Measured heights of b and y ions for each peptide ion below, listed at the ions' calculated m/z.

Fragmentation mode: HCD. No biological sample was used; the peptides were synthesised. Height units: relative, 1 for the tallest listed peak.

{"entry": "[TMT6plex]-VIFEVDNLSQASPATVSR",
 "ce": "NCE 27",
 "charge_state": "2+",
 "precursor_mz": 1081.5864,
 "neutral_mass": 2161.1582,
 "peaks": {"175.119": [0.16, "y1"],"262.151": [0.22, "y2"],"329.239": [1.00, "b1"],"361.219": [0.12, "y3"],"442.323": [0.91, "b2"],"462.267": [0.09, "y4"],"589.391": [0.38, "b3"],"630.357": [0.69, "y6"],"717.389": [0.41, "y7"],"718.434": [0.59, "b4"],"788.426": [0.25, "y8"],"817.502": [0.38, "b5"],"916.485": [0.16, "y9"],"932.529": [0.88, "b6"],"1003.517": [0.44, "y10"],"1046.572": [0.19, "b7"],"1116.601": [0.12, "y11"],"1159.656": [0.28, "b8"],"1230.644": [0.59, "y12"],"1246.688": [0.09, "b9"],"1345.671": [0.25, "y13"],"1374.747": [0.06, "b10"],"1444.739": [0.12, "y14"],"1445.784": [0.22, "b11"],"1532.816": [0.16, "b12"],"1573.782": [0.06, "y15"],"1720.850": [0.12, "y16"]}}

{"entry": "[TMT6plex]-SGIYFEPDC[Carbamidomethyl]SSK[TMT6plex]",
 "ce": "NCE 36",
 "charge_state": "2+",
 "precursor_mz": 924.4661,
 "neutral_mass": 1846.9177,
 "peaks": {"317.202": [0.14, "b1"],"374.224": [0.29, "b2"],"376.276": [0.20, "y1"],"461.729": [0.01, "y6^2+"],"463.308": [0.14, "y2"],"487.308": [0.52, "b3"],"550.340": [0.12, "y3"],"650.371": [0.45, "b4"],"710.370": [0.52, "y4"],"797.440": [0.34, "b5"],"825.397": [0.06, "y5"],"922.450": [1.00, "y6"],"926.482": [0.54, "b6"],"1051.493": [0.19, "y7"],"1138.562": [0.19, "b8"],"1198.561": [0.19, "y8"],"1298.592": [0.02, "b9"],"1361.625": [0.18, "y9"],"1474.708": [0.02, "y10"],"1531.730": [0.04, "y11"]}}

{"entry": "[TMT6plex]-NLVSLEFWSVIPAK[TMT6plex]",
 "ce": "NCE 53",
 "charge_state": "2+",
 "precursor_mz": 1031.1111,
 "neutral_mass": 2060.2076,
 "peaks": {"344.213": [1.00, "b1"],"376.276": [0.17, "y1"],"447.313": [0.05, "y2"],"457.297": [0.53, "b2"],"544.366": [0.12, "y3"],"556.366": [0.28, "b3"],"643.398": [0.23, "b4"],"756.482": [0.06, "b5"],"885.524": [0.09, "b6"],"1032.593": [0.01, "b7"]}}

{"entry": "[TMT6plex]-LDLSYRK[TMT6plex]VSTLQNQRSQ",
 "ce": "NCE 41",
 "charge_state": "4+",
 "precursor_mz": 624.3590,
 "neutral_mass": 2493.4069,
 "peaks": {"147.076": [0.19, "y1"],"234.108": [0.16, "y2"],"343.254": [0.15, "b1"],"390.210": [0.07, "y3"],"458.281": [1.00, "b2"],"478.634": [0.05, "b8^3+"],"489.285": [0.10, "b6^2+"],"518.268": [0.14, "y4"],"541.327": [0.16, "b10^3+"],"571.365": [0.24, "b3"],"579.022": [0.20, "b11^3+"],"621.708": [0.29, "b12^3+"],"632.311": [0.34, "y5"],"658.397": [0.27, "b4"],"659.723": [0.19, "b13^3+"],"679.718": [0.55, "y15^3+"],"702.409": [0.22, "b14^3+"],"759.433": [0.12, "y11^2+"],"760.370": [0.26, "y6"],"873.454": [0.10, "y7"],"974.501": [0.11, "y8"],"1061.533": [0.19, "y9"],"1160.602": [0.08, "y10"]}}

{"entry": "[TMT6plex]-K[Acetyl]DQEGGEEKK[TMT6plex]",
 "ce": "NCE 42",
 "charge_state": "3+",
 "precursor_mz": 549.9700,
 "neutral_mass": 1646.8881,
 "peaks": {"258.155": [0.11, "b2^2+"],"322.184": [0.09, "b3^2+"],"376.276": [0.14, "y1"],"386.706": [0.09, "b4^2+"],"400.276": [0.30, "b1"],"410.242": [0.23, "y5^2+"],"438.753": [0.31, "y6^2+"],"504.371": [0.39, "y2"],"515.303": [1.00, "b2"],"633.413": [0.27, "y3"],"643.361": [0.57, "b3"],"772.404": [0.21, "b4"],"819.477": [0.17, "y5"],"829.425": [0.13, "b5"],"876.499": [0.19, "y6"],"886.447": [0.24, "b6"],"1015.489": [0.11, "b7"]}}